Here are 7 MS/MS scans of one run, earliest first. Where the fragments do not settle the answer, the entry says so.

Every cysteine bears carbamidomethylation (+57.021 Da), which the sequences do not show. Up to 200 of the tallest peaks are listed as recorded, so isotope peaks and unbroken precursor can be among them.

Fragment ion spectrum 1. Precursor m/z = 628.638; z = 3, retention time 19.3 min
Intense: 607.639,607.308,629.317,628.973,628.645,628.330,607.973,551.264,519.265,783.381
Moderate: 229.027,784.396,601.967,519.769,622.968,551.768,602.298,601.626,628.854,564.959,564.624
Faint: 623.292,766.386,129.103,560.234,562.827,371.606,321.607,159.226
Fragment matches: none made
Best match: no confident match
Measured neutral mass: 1882.892 Da

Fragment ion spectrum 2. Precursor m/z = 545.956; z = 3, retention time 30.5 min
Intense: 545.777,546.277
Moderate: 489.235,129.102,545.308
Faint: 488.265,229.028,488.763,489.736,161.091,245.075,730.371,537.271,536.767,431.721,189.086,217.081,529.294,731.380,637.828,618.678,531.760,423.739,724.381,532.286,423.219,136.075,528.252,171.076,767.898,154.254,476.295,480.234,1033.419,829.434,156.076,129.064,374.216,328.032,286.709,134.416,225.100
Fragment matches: none made
Best match: unknown
Measured neutral mass: 1634.846 Da

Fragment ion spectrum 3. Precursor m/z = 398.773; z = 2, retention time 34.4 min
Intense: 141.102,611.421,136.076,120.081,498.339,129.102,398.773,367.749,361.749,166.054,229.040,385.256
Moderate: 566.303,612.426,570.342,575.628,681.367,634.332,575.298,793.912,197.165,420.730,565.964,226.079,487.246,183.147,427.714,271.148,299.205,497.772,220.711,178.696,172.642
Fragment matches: 299.205: b3, 385.256: y3, 398.773: precursor^2, 498.339: y4, 611.421: y5, 612.426: y5 isotope
Best match: KGLLPRL
Reliability: 0.60
Measured neutral mass: 795.531 Da

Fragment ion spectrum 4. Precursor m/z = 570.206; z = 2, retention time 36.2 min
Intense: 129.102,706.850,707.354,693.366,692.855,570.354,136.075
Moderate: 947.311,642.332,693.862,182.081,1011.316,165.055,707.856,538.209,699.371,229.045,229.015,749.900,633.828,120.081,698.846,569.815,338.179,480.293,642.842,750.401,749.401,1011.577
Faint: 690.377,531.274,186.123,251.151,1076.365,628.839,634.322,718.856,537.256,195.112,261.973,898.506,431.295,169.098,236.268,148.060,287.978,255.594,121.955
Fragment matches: none made
Best match: unidentified
Measured neutral mass: 1138.397 Da

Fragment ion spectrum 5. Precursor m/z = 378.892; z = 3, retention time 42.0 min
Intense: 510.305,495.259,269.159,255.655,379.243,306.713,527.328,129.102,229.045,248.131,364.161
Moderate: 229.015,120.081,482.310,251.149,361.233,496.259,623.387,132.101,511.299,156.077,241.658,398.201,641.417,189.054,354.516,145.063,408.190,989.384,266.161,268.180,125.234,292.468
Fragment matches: 132.101: y1, 248.131: y4^2, 251.149: y2-H2O, 255.655: b4-NH3^2, 269.159: y2, 364.161: internal PEH, 398.201: y3, 495.259: y4, 496.259: y4 isotope, 510.305: b4-NH3, 527.328: b4, 623.387: b5-NH3
Best match: KRLELPEHL
Reliability: 0.98
Molecular formula: C51H87N15O14 | Source protein: Riboflavin kinase (RFK, Q969G6) | Species: Homo sapiens | Measured neutral mass: 1133.654 Da

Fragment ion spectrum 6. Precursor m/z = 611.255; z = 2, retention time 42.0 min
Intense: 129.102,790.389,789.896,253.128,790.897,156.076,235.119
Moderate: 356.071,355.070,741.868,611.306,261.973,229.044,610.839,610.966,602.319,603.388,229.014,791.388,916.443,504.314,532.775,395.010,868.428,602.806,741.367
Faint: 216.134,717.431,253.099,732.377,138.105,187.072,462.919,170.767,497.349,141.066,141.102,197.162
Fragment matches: none made
Best match: unassigned
Measured neutral mass: 1220.495 Da

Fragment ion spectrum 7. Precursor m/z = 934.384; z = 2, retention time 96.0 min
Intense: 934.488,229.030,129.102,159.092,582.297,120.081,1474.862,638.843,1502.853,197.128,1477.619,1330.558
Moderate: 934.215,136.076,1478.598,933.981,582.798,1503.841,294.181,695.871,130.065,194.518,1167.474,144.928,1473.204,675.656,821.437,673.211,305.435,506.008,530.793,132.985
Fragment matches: 120.081: F immonium, 136.076: Y immonium, 159.092: W immonium, 1167.474: b9, 1330.558: b10, 1477.619: b11
Best match: KPTEWSYCDYFWAD
Reliability: 0.60
Measured neutral mass: 1866.753 Da

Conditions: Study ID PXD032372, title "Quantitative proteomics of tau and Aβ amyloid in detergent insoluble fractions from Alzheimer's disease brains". Organism(s): Homo sapiens. Sample conditions: material: frontal cortex; clinical group: Alzheimer's disease. The protease here was Lys-N. Acquired on Orbitrap Eclipse with HCD.